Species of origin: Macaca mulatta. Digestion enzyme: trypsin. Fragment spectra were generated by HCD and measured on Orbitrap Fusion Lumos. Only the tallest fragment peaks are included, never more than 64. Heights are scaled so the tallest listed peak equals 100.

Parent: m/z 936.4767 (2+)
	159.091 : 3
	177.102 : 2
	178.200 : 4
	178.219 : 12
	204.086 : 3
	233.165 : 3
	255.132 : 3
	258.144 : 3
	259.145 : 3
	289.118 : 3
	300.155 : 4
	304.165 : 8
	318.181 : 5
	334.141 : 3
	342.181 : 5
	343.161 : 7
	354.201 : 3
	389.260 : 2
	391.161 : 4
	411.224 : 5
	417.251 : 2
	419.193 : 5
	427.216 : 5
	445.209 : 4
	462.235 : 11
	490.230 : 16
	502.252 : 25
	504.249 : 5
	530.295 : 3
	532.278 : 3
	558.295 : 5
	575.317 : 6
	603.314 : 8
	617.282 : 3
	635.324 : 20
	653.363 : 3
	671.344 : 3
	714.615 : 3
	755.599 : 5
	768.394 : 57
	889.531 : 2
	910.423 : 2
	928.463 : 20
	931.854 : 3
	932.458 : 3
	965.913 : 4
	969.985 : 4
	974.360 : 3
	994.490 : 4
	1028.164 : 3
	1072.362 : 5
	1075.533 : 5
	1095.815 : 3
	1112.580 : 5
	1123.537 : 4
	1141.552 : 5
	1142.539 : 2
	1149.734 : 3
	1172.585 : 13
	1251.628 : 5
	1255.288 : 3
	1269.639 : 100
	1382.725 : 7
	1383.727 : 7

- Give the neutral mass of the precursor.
  1870.939 Da, found by subtracting 1.00728 from the m/z and multiplying the difference by 2.

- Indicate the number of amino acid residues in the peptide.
  Peptide length = 17 residues.

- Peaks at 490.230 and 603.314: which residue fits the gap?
  Gap 113.084: leucine or isoleucine (L/I), residue mass 113.084.

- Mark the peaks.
  y4 502.252
y5 617.282
y8 928.463
y9 1075.533
y10 1172.585
y11 1269.639
y11^2 635.324
y12 1382.725
b4 343.161
b5 490.230
b6 603.314
y11-H2O 1251.628
a3 258.144
a5 462.235
a6 575.317
int VGF 304.165
int GFL 318.181
int PPF 342.181
int VGFL 417.251
int DVGF 419.193
int PPFPTL 653.363
int PFPTLD 671.344
y12 iso1 1383.727

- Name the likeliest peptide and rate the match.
  ADVGFLPPFPTLDPEEK [almost certain, 99%]